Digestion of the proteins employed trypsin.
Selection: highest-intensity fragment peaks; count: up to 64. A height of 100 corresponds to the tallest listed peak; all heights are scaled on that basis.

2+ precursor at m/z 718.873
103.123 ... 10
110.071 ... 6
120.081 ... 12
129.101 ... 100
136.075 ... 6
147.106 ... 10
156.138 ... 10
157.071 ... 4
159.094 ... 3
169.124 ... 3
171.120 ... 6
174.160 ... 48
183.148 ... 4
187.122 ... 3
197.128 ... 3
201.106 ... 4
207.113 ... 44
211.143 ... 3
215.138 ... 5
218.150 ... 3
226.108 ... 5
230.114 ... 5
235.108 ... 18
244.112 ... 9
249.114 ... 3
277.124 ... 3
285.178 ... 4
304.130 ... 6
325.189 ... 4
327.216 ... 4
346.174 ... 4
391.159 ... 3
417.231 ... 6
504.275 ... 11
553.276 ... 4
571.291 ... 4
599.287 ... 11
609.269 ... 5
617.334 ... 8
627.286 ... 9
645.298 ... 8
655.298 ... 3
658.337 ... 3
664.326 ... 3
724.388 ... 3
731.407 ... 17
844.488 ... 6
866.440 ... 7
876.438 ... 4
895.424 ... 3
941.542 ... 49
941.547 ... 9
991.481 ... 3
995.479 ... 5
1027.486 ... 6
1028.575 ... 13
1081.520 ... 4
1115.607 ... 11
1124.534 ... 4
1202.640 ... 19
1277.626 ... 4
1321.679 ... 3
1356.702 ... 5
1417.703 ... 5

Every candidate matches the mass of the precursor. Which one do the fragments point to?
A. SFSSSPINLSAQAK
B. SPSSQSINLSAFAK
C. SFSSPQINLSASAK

Candidate A. b and y ions that find a matching peak: 9 for A, 1 for B and 5 for C.

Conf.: 99%
Annotated peaks: 129.101 is y(1)-18 | 941.542 is y(9) | 207.113 is a(2) | 1202.640 is y(12) | 235.108 is b(2) | 731.407 is y(7) | 1028.575 is y(10) | 120.081 is immonium F | 1115.607 is y(11) | 504.275 is y(5) | 304.130 is b(3)-18 | 844.488 is y(8) | 325.189 is internal PIN | 391.159 is b(4)-18 | 218.150 is y(2)